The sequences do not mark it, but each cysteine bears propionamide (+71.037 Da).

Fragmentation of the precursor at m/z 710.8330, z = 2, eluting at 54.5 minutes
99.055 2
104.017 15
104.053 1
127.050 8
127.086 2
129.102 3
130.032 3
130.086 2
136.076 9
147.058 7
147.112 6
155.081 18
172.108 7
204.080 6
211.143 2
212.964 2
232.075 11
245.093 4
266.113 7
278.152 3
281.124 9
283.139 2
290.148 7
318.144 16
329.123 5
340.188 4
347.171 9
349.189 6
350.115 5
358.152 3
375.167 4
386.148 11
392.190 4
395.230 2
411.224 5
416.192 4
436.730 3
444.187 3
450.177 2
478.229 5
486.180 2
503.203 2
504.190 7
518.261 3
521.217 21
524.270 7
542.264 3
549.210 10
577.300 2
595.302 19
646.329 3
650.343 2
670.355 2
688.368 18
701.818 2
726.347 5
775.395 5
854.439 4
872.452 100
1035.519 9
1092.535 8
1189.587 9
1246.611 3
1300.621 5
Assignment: CGPGYPSPLEAMK - near certain, 99%
Mods: only the fixed ones; Formula: C62H97N15O19S2; Calculated monoisotopic mass: 1419.6527 Da; Error: -0.9 ppm; Protein's organism: Bos taurus
Identified fragments:
104.053 → Imm-M
127.086 → int GP-CO
129.102 → y1-H2O
130.086 → y1-NH3
136.076 → Imm-Y
147.058 → a1
147.112 → y1
155.081 → int GP
204.080 → a2
211.143 → int PL
232.075 → b2
278.152 → y2
318.144 → int PGY
329.123 → b3
340.188 → int PLE
349.189 → y3
358.152 → a4
375.167 → int GPGY
386.148 → b4
395.230 → int PSPL
411.224 → int PLEA
436.730 → y8++
478.229 → y4
518.261 → y9++
521.217 → a5
524.270 → int PSPLE
542.264 → int PLEAM
549.210 → b5
595.302 → y11++
670.355 → y6-H2O
688.368 → y6
775.395 → y7
854.439 → y8-H2O
872.452 → y8
1035.519 → y9
1092.535 → y10
1189.587 → y11
1246.611 → y12

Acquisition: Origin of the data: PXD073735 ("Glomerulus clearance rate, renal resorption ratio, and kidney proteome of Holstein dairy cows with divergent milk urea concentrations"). The specimen is from Bos taurus. Sample conditions: strain: German Holstein; material: kidney cortex and medulla; medium: total mixed ration, 15% crude protein. Digestion of the proteins employed trypsin. Recorded on Q Exactive HF.